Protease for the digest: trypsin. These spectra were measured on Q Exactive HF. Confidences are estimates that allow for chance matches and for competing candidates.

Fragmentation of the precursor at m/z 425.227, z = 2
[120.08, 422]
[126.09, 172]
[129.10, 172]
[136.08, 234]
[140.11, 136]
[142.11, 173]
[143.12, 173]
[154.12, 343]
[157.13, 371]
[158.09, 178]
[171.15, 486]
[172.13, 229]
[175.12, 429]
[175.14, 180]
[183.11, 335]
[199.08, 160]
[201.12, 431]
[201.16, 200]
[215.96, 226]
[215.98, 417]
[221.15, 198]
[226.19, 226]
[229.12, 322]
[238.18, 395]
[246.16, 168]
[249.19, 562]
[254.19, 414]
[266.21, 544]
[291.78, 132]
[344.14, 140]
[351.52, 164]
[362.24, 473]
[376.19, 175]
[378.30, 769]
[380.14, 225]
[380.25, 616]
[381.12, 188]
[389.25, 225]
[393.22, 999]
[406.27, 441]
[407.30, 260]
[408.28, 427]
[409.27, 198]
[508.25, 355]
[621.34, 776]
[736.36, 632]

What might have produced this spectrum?
LDLDFAR
How sure: 99%

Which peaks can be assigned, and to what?
mz,ion
393.22,y3
621.34,y5
736.36,y6
201.12,a2
175.12,y1
120.08,imm F
508.25,y4
229.12,b2
158.09,y1-17
376.19,y3-17
246.16,y2
344.14,internal DLD

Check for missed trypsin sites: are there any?
There are none.

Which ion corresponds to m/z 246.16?
The peak at m/z 246.16 comes from y2, that is, the last 2 residues (AR), charge 1+.

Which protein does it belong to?
Uncharacterized protein C1039.02 (CNMCM8927_000315, A0AAN5YJX4, Aspergillus lentulus), residues 592 to 598 (shared; other genes: 3).